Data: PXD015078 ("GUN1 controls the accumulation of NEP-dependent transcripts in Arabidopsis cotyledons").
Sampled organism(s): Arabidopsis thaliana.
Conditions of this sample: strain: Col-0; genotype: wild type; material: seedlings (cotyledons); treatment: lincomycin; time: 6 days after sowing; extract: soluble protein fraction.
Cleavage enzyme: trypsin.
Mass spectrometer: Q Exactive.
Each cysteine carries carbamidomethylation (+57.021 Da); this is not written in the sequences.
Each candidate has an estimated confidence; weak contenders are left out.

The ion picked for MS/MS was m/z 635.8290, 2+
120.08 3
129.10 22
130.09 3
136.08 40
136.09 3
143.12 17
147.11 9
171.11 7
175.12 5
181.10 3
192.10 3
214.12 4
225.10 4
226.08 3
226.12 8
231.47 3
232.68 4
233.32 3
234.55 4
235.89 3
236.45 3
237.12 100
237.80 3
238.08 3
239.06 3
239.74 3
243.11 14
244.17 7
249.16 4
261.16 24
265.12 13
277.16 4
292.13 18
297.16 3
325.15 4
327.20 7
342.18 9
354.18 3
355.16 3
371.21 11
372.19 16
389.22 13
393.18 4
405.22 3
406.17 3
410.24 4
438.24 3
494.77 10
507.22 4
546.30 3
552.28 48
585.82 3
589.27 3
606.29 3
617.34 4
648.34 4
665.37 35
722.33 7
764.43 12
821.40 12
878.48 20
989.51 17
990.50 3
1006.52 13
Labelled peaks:
m/z 147.11: y1 +K
m/z 261.16: y2 +N
m/z 389.22: y3 +Q
m/z 552.28: y4 +Y
m/z 665.37: y5 +I
m/z 764.43: y6 +V
m/z 878.48: y7 +N
m/z 1006.52: y8 +Q
m/z 265.12: b2 +TY
m/z 393.18: b3 +Q
m/z 507.22: b4 +N
m/z 606.29: b5 +V
m/z 129.10: y1-H2O
m/z 130.09: y1-NH3
m/z 371.21: y3-H2O
m/z 372.19: y3-NH3
m/z 648.34: y5-NH3
m/z 989.51: y8-NH3
m/z 589.27: b5-NH3
m/z 237.12: a2
m/z 214.12: internal NV
m/z 243.11: internal QN
m/z 249.16: internal IY-CO
m/z 277.16: internal IY
m/z 292.13: internal YQ
m/z 327.20: internal NVI
m/z 342.18: internal QNV
m/z 405.22: internal IYQ
m/z 406.17: internal YQN
m/z 136.08: Imm-Y
Suggested sequence: TYQNVIYQNK, 99%
Chemical formula: C57H87N15O18 | Calculated mass: 1269.6354 Da | Precursor error: +6.4 ppm | Cleavages seen: 8 of 9 | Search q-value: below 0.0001 | Measured neutral mass: 1269.643 Da